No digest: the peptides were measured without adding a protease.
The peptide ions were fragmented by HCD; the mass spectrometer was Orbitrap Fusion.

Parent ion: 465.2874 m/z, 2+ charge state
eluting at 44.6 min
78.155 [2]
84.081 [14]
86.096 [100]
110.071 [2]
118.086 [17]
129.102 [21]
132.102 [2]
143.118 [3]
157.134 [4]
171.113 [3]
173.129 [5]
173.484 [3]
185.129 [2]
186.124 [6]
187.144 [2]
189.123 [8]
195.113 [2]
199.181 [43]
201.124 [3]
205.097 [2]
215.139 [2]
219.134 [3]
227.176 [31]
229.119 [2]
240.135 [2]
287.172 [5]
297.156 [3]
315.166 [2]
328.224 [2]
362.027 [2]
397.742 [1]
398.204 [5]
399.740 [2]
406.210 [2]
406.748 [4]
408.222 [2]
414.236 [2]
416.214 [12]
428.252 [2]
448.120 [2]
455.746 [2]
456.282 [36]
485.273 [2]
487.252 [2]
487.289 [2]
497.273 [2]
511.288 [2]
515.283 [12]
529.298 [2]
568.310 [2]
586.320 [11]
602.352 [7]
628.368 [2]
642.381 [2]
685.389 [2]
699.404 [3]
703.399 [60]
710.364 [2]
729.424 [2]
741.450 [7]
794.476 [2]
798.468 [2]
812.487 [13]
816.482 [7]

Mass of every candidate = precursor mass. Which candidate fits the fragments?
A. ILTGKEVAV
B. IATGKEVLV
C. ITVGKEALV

A.

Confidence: 0.99
Assignments:
mz,ion
84.081,imm K-NH3
86.096,imm L/I
118.086,y1
171.113,y2-H2O
186.124,int. GK
187.144,int. LT-CO
189.123,y2
199.181,a2
201.124,int. EV-CO
215.139,int. LT
227.176,b2
229.119,int. EV
287.172,int. TGK
297.156,int. GKE-H2O
315.166,int. GKE
328.224,b3
397.742,b8-H2O++
399.740,y8-H2O++
406.748,b8++
414.236,int. GKEV
416.214,int. TGKE
428.252,int. KEVA
456.282,precursor-H2O++
602.352,y6
642.381,b6
685.389,y7-H2O
703.399,y7
741.450,b7
794.476,b8-H2O
798.468,y8-H2O
812.487,b8
816.482,y8